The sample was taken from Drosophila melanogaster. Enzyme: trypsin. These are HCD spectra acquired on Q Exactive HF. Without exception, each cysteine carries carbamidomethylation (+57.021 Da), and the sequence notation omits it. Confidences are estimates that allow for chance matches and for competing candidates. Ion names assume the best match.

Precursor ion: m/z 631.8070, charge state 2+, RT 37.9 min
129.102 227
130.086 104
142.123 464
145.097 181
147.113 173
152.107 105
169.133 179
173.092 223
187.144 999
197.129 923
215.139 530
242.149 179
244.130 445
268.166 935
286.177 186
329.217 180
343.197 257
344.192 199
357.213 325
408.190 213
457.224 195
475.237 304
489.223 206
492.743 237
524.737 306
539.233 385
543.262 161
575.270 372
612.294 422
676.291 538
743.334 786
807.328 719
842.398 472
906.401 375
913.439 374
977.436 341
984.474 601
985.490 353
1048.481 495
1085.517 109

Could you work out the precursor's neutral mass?
By the relation M = (m/z − 1.00728) × 2, M is 1261.599 Da.

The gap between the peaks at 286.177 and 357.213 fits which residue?
The spacing comes out at 71.036. That corresponds to alanine (A), residue mass 71.037.

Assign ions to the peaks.
y(1) (147.11); y(4) (408.19); y(5) (539.23); y(6) (676.29); y(7) (807.33); y(8) (906.40); y(9) (977.44); y(9)++ (489.22); y(10) (1048.48); y(10)++ (524.74); y(11)++ (575.27); b(2) (215.14); b(3) (286.18); b(4) (357.21); y(1)-H2O (129.10); y(1)-NH3 (130.09); y(4)-CH4SO (344.19); y(5)-CH4SO (475.24); y(6)-CH4SO (612.29); y(7)-CH4SO (743.33); y(8)-CH4SO (842.40); y(9)-CH4SO (913.44); y(9)-CH4SO++ (457.22); y(10)-CH4SO (984.47); y(10)-CH4SO++ (492.74); y(11)-CH4SO (1085.52); y(11)-CH4SO++ (543.26); b(2)-H2O (197.13); b(3)-H2O (268.17); a(2) (187.14); a(4) (329.22); int(TA-CO) (145.10); int(TA) (173.09); int(AAV) (242.15); int(TAA) (244.13); int(TAAV) (343.20)

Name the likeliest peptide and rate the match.
1) ITAAVMHMGGM(ox)K (95%)

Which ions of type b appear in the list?
b2, b3 and b4.

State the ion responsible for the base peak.
The peak at m/z 187.144 is a(2): the first 2 residues (IT), charge 1+, minus CO.